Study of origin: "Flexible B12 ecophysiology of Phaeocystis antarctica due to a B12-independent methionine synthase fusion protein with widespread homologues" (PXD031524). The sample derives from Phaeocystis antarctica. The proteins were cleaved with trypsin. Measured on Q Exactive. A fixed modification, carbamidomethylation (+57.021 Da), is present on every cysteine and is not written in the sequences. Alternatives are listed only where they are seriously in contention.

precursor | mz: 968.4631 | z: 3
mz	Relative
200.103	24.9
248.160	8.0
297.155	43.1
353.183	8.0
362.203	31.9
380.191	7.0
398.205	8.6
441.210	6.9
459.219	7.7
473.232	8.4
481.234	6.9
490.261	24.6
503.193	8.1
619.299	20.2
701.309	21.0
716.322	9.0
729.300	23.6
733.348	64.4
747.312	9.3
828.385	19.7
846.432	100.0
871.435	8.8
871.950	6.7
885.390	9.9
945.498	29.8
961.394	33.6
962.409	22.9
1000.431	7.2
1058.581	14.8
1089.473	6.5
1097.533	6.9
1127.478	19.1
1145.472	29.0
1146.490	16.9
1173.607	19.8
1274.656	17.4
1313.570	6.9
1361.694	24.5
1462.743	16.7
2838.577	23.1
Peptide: AGAATSCGAVDPSPAQTSTDLVLNEQNTK (firm)
Chemical formula: C118H195N35O48S
Theoretical neutral mass: 2902.3614 Da
Error: +2.1 ppm
Matched intensity: 79%
Backbone bonds with an ion: 18 of 28
From protein: Spondin domain-containing protein (PANT1444_LOCUS14407, A0A7S0F174)
Residues: 140-168
Taxon: Phaeocystis antarctica
Observed mass: 2902.367 Da
Order not shown by the fragments: A1-A3, A4-S6, C7-A9, V10-D11, P12-S13, P14-A15, T28-K29
Fragment annotation: 200.103 b3+, 248.160 y2+, 297.155 int PAQ, 353.183 int PSPA, 362.203 y3+, 398.205 int PAQT, 441.210 b6-H2O+, 459.219 b6+, 473.232 y4-NH3+, 490.261 y4+, 619.299 y5+, 716.322 y6-NH3+, 729.300 b9-H2O+, 733.348 y6+, 747.312 b9+, 846.432 y7+, 871.435 y16-NH3++, 945.498 y8+, 961.394 b11+, 1058.581 y9+, 1127.478 b13-H2O+, 1145.472 b13+, 1173.607 y10+, 1274.656 y11+, 1313.570 b15+, 1361.694 y12+, 1462.743 y13+